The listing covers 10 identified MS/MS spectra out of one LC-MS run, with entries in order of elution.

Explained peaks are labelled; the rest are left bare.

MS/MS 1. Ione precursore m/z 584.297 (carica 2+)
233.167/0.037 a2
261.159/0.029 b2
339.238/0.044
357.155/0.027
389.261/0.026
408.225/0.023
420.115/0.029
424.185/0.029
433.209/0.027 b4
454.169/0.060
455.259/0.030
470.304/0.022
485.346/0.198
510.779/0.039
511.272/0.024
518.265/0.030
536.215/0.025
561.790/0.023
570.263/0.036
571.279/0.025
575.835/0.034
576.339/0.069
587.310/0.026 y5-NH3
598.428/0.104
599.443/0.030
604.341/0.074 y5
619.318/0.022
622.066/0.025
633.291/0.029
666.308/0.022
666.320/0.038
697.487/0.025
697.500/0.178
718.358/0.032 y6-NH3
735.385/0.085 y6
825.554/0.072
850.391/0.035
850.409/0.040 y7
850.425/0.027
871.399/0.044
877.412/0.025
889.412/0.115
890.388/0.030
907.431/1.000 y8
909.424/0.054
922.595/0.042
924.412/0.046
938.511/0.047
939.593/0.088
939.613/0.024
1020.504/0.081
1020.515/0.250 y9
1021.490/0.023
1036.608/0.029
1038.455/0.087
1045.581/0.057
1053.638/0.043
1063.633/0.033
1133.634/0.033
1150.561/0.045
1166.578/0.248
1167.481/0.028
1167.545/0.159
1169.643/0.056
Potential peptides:
- FLGDMNTNKK, 0.99
Likely also present: NNNQVLPLKK [z=2] - y4 485.346, b5 570.263, y5 598.428, y6 697.500, y7 825.554, y8 939.593, y9 1053.638

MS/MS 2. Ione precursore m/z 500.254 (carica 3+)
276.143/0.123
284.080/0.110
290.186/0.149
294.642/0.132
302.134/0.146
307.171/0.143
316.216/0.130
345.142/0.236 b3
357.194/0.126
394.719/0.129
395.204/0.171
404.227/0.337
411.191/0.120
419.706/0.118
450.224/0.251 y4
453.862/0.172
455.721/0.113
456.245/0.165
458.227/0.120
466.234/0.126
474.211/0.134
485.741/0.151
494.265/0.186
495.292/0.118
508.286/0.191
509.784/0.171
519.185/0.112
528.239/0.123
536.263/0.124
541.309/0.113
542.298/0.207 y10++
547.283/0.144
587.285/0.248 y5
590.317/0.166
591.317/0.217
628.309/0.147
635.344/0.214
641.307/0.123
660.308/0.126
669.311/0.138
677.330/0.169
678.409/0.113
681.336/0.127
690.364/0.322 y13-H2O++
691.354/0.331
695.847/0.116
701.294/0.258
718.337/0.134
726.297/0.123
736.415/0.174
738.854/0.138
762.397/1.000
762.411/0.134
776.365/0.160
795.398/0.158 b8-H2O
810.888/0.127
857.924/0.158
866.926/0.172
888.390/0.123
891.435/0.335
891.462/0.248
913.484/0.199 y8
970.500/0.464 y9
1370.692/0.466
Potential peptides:
- TQDALGNIVHSTDK, 0.90

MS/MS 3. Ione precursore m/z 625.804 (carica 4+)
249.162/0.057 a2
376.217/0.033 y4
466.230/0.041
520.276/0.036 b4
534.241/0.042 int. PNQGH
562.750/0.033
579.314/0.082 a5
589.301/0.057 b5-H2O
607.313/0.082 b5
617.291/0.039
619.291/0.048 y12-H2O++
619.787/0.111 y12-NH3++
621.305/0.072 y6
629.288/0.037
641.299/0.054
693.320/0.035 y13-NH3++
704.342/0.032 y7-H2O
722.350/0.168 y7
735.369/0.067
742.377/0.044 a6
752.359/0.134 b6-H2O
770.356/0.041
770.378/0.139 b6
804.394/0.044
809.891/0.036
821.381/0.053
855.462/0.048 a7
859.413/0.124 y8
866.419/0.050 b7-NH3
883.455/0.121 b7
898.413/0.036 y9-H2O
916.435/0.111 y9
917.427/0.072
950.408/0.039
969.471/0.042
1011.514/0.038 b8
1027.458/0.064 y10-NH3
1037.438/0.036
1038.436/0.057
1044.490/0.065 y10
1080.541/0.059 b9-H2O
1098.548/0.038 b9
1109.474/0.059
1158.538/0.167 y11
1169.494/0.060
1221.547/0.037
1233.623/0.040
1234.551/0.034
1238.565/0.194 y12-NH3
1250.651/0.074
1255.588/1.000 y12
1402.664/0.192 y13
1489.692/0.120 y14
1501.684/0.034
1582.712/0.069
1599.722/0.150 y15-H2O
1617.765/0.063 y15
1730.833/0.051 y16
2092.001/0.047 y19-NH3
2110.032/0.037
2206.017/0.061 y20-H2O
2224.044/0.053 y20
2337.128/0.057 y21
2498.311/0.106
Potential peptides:
- YIDKSYIQSFPNQGHTMNASAK, 0.99

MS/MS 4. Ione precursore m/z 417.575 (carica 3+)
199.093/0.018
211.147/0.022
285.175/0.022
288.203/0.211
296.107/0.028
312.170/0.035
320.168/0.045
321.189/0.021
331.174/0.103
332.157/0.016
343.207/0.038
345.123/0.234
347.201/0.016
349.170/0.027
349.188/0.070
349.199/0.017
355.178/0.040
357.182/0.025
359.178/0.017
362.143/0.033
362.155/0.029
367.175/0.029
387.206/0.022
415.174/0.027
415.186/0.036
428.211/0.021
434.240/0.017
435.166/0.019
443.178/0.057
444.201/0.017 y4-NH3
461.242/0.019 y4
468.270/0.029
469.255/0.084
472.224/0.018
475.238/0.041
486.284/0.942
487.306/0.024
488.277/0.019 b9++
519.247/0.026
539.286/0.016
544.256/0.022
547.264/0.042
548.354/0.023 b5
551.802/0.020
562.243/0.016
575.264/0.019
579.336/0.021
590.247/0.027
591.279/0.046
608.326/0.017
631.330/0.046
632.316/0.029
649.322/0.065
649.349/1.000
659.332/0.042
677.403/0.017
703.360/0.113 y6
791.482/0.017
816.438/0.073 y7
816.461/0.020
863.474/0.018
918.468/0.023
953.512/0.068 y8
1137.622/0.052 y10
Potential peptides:
- IALHIIENAEK, 0.90

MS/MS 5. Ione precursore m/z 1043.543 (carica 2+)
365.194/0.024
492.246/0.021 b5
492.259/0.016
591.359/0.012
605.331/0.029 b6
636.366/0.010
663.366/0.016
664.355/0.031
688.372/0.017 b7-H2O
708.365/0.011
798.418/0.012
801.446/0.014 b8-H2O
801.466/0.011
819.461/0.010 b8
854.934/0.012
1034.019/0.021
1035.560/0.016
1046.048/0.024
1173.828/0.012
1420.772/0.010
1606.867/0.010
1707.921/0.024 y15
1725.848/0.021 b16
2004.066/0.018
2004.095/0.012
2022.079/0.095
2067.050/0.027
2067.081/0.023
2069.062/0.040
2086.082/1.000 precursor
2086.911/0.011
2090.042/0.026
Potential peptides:
- SGAYLLTLEM(+15.99)KDGTTQTIK, 0.90

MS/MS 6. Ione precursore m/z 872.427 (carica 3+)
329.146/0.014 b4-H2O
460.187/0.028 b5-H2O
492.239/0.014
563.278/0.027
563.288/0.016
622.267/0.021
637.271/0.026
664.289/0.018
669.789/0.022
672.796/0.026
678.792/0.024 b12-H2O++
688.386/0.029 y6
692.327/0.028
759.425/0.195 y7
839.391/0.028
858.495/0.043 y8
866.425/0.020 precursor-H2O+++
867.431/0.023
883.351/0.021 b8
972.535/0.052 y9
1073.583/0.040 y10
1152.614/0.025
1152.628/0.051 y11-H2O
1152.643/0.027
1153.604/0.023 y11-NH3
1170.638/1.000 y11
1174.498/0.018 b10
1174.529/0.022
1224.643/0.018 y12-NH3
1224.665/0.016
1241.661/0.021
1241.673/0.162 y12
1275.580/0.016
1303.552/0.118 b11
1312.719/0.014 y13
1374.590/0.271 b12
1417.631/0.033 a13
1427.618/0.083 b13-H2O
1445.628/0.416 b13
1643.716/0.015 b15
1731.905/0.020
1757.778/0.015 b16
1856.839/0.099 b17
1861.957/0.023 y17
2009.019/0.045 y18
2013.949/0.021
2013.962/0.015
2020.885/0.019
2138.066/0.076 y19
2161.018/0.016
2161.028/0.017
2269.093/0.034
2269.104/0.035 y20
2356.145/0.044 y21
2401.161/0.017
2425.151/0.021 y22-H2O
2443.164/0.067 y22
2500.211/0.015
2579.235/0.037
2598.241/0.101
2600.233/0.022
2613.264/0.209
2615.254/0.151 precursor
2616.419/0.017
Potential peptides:
- ATSSMEFEKYEAAPTNVAEEVIAK, 0.99

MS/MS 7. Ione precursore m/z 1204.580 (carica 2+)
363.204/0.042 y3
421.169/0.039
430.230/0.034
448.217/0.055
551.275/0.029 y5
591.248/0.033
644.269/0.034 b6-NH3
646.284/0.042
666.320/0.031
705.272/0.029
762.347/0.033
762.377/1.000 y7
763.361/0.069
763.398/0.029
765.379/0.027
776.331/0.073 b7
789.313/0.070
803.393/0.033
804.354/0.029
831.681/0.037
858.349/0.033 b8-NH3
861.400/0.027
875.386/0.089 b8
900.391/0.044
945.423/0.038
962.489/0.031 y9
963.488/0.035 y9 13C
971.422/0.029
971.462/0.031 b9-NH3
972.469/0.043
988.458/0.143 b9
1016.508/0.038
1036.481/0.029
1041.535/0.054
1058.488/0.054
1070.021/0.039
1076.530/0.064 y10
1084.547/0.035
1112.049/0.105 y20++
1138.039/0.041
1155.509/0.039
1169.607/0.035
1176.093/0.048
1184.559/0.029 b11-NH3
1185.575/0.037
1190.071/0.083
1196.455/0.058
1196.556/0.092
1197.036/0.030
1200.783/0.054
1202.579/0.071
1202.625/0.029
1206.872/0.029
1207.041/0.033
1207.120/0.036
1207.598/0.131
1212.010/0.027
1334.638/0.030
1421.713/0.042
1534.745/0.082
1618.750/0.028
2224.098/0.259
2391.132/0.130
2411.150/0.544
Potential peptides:
- ANPTNYDVINVMNSIPNSTSTR, 0.90

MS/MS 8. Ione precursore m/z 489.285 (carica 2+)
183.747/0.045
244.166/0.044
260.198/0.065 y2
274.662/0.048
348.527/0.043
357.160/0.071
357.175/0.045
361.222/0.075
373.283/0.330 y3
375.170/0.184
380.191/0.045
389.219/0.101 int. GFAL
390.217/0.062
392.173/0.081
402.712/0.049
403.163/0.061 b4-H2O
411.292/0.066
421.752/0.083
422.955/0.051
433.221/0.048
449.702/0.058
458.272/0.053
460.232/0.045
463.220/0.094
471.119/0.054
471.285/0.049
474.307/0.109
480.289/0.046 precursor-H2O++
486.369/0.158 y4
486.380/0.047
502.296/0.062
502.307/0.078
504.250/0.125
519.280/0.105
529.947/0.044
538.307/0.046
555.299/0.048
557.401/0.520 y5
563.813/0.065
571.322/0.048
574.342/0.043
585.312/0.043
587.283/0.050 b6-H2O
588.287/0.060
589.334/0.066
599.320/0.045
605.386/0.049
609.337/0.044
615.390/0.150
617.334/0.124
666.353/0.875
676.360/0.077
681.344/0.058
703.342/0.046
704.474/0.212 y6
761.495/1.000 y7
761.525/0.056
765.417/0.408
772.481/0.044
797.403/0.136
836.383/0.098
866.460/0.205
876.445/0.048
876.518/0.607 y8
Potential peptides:
- TDGFALLLK, 0.99
Likely also present: LTVFDISGK [z=2] - y5 519.280, y6 666.353, y7 765.417, y8 866.460

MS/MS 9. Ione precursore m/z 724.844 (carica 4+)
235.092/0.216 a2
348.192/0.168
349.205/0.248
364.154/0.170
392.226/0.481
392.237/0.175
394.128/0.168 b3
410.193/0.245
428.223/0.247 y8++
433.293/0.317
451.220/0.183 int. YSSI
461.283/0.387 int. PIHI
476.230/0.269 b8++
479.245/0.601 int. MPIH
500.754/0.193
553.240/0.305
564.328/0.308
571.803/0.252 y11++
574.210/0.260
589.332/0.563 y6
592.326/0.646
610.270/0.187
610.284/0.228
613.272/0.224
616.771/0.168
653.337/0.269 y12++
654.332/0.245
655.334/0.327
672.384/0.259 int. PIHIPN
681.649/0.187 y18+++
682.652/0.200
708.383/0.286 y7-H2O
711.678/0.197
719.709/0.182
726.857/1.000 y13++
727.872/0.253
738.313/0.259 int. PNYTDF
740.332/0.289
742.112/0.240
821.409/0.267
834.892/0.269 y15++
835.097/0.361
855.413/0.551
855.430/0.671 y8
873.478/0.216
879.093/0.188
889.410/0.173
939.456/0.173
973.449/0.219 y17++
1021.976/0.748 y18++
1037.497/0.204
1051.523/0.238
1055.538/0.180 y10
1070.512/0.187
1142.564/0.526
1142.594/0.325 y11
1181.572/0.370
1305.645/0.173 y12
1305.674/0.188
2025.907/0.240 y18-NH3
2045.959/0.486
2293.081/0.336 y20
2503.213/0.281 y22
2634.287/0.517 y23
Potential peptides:
- MMMPIHIPNYTDFYSSIEHATNVGK, 0.99

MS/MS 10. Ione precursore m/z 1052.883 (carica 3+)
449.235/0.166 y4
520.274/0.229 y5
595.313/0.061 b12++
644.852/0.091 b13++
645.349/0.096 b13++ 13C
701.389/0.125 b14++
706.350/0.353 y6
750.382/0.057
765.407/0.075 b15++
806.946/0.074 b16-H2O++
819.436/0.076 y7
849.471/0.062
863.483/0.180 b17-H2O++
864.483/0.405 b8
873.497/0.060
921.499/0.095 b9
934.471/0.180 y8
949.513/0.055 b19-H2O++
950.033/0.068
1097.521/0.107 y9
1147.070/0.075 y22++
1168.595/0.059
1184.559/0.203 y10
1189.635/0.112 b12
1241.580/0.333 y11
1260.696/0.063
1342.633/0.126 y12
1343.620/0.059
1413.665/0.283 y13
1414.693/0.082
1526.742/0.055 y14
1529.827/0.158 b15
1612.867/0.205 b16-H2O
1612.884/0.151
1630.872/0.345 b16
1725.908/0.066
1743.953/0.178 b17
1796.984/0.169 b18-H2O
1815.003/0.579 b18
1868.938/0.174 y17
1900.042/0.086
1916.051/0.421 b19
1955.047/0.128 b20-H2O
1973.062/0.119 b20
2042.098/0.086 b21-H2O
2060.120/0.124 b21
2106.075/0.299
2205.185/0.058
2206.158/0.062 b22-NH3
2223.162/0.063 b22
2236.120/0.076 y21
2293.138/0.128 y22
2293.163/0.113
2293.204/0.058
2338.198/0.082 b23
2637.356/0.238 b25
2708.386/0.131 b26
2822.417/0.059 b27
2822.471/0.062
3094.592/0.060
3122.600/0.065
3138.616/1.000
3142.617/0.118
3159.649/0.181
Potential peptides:
- SATSIKYLGPNGVLQTLATGSYDIWANTSK, 0.99

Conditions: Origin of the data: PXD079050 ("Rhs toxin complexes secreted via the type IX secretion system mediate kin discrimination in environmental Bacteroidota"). The sample originates from Chryseobacterium nematophagum. Conditions of this sample: material: culture supernatant (secreted proteins); genotype: wild type; time: overnight culture; extract: TCA precipitation. Proteins were proteolysed with trypsin. Instrument of acquisition: timsTOF HT.